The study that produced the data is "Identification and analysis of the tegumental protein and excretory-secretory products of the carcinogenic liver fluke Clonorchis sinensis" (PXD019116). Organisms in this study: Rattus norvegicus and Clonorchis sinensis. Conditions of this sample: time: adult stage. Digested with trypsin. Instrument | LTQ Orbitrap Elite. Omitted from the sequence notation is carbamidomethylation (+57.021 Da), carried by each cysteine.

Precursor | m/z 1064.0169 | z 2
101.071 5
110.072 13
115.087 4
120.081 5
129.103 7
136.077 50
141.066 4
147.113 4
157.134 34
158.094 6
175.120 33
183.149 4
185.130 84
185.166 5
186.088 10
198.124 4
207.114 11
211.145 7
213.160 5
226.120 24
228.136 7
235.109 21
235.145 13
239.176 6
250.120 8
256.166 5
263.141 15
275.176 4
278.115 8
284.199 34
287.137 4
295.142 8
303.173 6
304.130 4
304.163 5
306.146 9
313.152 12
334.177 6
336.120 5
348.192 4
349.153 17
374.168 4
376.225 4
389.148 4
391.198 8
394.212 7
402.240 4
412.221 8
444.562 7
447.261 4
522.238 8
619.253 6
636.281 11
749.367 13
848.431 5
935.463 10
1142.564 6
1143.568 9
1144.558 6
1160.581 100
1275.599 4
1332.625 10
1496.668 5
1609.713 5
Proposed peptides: {"ALVYANYGDPQSVLNMSER": "99%"}
Modifications: none | Chemical formula: C92H143N25O31S | Precursor error: +4.2 ppm | Matched intensity: 84% | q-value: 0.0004 | Measured neutral mass: 2126.019 Da | Order not shown by the fragments: A1-L2, A5-Y7, P10-Q11
What each peak is: {"1160.581": "y10+", "185.130": "b2+", "136.077": "immonium Y", "157.134": "a2+", "284.199": "b3+", "175.120": "y1+", "226.120": "int. PQ", "235.109": "int. YA", "349.153": "int. YAN", "263.141": "int. VY", "749.367": "y6+", "235.145": "int. VY-CO", "313.152": "int. PQS", "207.114": "int. YA-CO", "636.281": "y5+", "935.463": "y8+", "1332.625": "y12+", "186.088": "int. AN", "1143.568": "y10-NH3+", "250.120": "int. NY-CO", "391.198": "y3+", "522.238": "y4+", "412.221": "int. PQSV", "278.115": "int. NY", "295.142": "int. PQS-H2O", "228.136": "int. LN", "334.177": "int. VYA", "158.094": "y1-NH3+", "619.253": "y5-NH3+", "1142.564": "y10-H2O+", "336.120": "int. YGD", "101.071": "immonium Q", "848.431": "y7+", "185.166": "int. LV-CO", "304.163": "y2+", "213.160": "int. LV", "447.261": "b4+", "376.225": "int. LVY", "287.137": "y2-NH3+", "374.168": "y3-NH3+", "198.124": "int. PQ-CO", "1275.599": "y11+"}